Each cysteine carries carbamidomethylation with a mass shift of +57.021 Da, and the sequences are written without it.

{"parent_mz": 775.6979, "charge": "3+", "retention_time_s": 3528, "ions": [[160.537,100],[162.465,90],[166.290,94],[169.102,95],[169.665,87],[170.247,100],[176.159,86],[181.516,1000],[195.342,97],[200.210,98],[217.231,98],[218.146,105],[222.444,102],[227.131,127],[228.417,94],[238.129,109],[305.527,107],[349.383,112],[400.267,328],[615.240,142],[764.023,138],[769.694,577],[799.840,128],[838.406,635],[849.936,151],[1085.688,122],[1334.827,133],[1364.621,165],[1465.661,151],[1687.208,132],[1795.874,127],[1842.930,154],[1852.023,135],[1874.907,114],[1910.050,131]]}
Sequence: QSEFSAPLTSFDWNEADPKR [0.60]
Precursor neutral mass: 2324.072 Da
Ion assignments:
  838.406 y14 2+
  769.694 precursor-H2O 3+
  400.267 y3
  1364.621 y11
  1465.661 y12

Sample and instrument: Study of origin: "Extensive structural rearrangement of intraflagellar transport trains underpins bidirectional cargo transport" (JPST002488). Sample organism: Chlamydomonas reinhardtii. Sample details: strain: CC-4422 (dhc1b-3, mt+); genotype: dhc1b-3 temperature-sensitive dynein-2 heavy chain mutant; material: cilia; treatment: 34 °C for 10 hours, in situ DSSO cross-linking; medium: Tris-acetate-phosphate (TAP); extract: DSSO cross-linked peptides, size exclusion chromatography fraction; fraction: SEC C4. Protease: trypsin. Spectrometer: Orbitrap Eclipse.